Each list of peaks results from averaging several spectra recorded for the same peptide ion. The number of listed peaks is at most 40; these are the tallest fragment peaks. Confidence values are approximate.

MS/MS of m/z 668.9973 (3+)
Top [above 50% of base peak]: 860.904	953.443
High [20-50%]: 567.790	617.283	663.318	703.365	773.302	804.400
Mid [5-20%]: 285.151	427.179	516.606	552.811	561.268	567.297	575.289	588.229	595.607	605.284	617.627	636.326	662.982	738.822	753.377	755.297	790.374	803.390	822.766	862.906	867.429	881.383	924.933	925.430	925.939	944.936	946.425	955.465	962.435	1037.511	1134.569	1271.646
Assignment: VGQDTAYHPGLYLTDAQR (confidence 0.90)
Modified residues: none
Chemical formula: C88H133N25O29
Monoisotopic mass: 2003.9701 Da
Explained intensity: 49%
Backbone bonds with an ion: 6 of 17
Order not shown by the fragments: T5-H8, P9-Y12, L13-R18
Fragment ions: 285.151 b3, 561.268 b11-H2O^2, 567.297 y10^2, 567.790 y10^2+i, 662.982 p-H2O^3, 703.365 y6, 803.390 y14^2, 860.904 y15^2, 924.933 y16^2, 925.430 y16^2+i, 925.939 y16^2+2i, 944.936 y17-NH3^2, 953.443 y17^2

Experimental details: The analysed material came from Zea mays. Fragmentation | CID.